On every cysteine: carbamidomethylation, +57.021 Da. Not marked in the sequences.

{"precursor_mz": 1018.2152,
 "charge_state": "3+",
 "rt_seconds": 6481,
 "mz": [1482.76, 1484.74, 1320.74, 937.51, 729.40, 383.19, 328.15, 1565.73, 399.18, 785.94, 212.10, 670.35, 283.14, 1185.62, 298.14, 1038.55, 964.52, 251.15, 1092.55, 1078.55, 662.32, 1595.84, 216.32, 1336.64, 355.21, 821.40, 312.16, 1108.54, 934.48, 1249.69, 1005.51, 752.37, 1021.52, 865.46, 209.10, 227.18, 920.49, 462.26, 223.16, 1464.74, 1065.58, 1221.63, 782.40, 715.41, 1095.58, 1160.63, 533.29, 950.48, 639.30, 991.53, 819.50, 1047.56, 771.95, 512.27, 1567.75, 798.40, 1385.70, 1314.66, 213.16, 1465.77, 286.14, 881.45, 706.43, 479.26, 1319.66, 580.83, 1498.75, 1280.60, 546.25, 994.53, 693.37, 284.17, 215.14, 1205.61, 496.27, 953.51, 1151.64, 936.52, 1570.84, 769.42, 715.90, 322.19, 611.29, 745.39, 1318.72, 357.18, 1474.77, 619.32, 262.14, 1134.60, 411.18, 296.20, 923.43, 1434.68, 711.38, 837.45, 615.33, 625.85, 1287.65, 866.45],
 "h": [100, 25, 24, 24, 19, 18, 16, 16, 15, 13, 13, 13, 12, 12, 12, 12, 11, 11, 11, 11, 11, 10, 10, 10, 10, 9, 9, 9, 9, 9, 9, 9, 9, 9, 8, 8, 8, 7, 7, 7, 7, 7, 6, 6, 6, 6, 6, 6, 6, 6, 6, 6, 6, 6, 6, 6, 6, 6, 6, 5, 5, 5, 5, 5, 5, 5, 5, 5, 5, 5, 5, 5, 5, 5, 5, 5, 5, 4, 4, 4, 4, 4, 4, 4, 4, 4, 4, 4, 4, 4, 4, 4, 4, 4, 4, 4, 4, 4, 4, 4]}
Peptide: LLS[Formyl]HCLLVTLAAHLPAEFTPAVHASLDK
Confidence in the match: likely, 65%
Other possibilities: [Formyl]-LLSHCLLVTLAAHLPAEFTPAVHASLDK [unlikely, 15%]
The peaks do not settle the modification site.
Protein: Hemoglobin subunit alpha (HBA1, P69905) | Observed mass: 3051.624 Da
Fragment matches, assuming the first:
1482.76 y(14)
1320.74 b(12)
937.51 y(9)
729.40 b(13) 2+
785.94 b(14) 2+
670.35 y(6)
1185.62 y(11)
298.14 internal PAE
1038.55 y(10)
964.52 b(8)
251.15 internal HL
1595.84 y(15)
1249.69 b(11)
752.37 b(6)
1021.52 y(10)-NH3
865.46 b(7)
209.10 internal AH
227.18 b(2)
920.49 y(9)-NH3
462.26 y(4)
223.16 internal HL-CO
1464.74 y(14)-H2O
1065.58 b(9)
1160.63 b(10)-H2O
533.29 y(5)
639.30 b(5)
1047.56 b(9)-H2O
1385.70 y(13)
1314.66 y(12)
213.16 internal LV
479.26 b(4)
580.83 b(10)-H2O 2+
546.25 internal PAEFT
994.53 y(19) 2+
215.14 internal TL
769.42 y(7)
322.19 internal AHL
611.29 a(5)
262.14 y(2)

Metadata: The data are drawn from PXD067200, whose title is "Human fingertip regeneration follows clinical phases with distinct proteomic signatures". The sample material stems from Homo sapiens. Human fingertip amputations were treated with a silicone finger cap with a reservoir from which wound fluid was collected at regular intervals during regeneration. Wound fluid proteomes were profiled by gel-based LC-MS/MS to characterize four clinically defined regeneration phases (coagulation, hypergranulation, proliferation, epithelialization). Each wound fluid sample was separated on a gel and cut into several regions that were measured separately. Wound fluid proteins separated by gel; gel regions excised, reduced, alkylated, in-gel trypsin digested; retention time peptide standards spiked; nano-LC with trap column, 90 min gradient; Q Exactive HF data-dependent acquisition, label-free. The sample: material: wound fluid; clinical group: fingertip amputation wound; treatment: silicone finger cap. Protease used: trypsin. Instrument | Q Exactive HF.